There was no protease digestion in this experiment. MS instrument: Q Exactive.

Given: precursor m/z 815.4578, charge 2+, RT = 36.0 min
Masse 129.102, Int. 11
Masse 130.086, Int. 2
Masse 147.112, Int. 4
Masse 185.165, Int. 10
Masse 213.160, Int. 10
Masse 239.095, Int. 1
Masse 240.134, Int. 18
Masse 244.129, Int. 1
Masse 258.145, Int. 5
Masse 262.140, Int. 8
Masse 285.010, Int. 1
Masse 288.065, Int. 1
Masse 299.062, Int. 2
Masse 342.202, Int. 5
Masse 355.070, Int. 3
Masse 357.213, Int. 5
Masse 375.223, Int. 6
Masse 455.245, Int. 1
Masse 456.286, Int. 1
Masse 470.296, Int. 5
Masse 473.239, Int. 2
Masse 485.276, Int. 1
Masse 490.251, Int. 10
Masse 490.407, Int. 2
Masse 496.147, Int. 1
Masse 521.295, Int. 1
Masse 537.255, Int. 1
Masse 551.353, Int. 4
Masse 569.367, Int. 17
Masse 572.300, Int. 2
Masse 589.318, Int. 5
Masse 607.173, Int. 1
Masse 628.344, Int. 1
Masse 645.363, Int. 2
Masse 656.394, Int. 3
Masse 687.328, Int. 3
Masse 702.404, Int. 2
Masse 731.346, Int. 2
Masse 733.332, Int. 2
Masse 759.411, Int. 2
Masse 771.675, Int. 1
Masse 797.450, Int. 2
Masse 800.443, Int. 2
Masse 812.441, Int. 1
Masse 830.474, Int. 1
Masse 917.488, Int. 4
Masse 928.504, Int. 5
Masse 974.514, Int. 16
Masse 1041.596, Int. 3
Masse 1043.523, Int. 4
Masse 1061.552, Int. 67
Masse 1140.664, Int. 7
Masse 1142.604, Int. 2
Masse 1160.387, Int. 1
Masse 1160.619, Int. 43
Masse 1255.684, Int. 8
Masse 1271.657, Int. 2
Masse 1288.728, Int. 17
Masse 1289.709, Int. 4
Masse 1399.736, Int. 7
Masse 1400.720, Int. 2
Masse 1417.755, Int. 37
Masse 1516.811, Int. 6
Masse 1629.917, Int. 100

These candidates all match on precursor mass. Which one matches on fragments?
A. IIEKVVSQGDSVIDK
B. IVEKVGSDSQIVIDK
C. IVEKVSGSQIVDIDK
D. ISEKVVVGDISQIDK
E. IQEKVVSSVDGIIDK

IVEKVSGSQIVDIDK, option C.

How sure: 0.99
Interpreted peaks: 147.112 is y1 | 262.140 is y2 | 375.223 is y3 | 490.251 is y4 | 589.318 is y5 | 702.404 is y6 | 830.474 is y7 | 917.488 is y8 | 974.514 is y9 | 1061.552 is y10 | 1160.619 is y11 | 1288.728 is y12 | 1417.755 is y13 | 1516.811 is y14 | 213.160 is b2 | 342.202 is b3 | 470.296 is b4 | 569.367 is b5 | 656.394 is b6 | 357.213 is b7++ | 800.443 is b8 | 928.504 is b9 | 1041.596 is b10 | 521.295 is b10++ | 1140.664 is b11 | 1255.684 is b12 | 628.344 is b12++ | 129.102 is y1-H2O | 130.086 is y1-NH3 | 244.129 is y2-H2O | 572.300 is y5-NH3 | 812.441 is y7-H2O | 1043.523 is y10-H2O | 1142.604 is y11-H2O | 1399.736 is y13-H2O | 1400.720 is y13-NH3 | 551.353 is b5-H2O | 185.165 is a2 | 240.134 is int EK-H2O | 258.145 is int EK